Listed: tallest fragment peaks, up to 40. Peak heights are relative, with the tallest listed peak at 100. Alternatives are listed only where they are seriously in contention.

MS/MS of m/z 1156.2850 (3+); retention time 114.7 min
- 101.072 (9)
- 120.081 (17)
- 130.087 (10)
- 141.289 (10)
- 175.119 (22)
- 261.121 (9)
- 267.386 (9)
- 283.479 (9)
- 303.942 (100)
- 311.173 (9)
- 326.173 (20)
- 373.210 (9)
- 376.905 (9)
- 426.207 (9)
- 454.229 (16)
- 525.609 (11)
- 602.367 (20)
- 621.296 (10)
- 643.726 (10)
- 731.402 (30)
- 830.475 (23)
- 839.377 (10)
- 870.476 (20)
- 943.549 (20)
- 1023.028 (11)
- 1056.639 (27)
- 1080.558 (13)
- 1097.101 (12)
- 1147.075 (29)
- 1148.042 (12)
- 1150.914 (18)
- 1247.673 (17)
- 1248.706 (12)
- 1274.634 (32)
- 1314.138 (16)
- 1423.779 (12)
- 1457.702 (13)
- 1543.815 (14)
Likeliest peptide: KPVNVQM(ox)LFSNPLDQPVNNC(cam)VLLVEGSGLLR - 0.90
Mods: oxidation on M7 and carbamidomethylation on C20
Cleavages seen: 9 of 30
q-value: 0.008
Matched peaks: 175.119 -> y1, 602.367 -> y6, 731.402 -> y7, 830.475 -> y8, 943.549 -> y9, 1056.639 -> y10, 1543.815 -> y14, 870.476 -> y16++, 1097.101 -> y20++, 1274.634 -> b11, 1148.042 -> b20-NH3++, 311.173 -> internal PVN, 326.173 -> internal PLD, 454.229 -> internal PLDQ, 101.072 -> immonium Q, 120.081 -> immonium F

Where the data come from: The specimen is from Mus musculus. The sample: genotype: wild type; health: healthy. Proteolysis: trypsin. Measured on Q Exactive HF-X (HCD).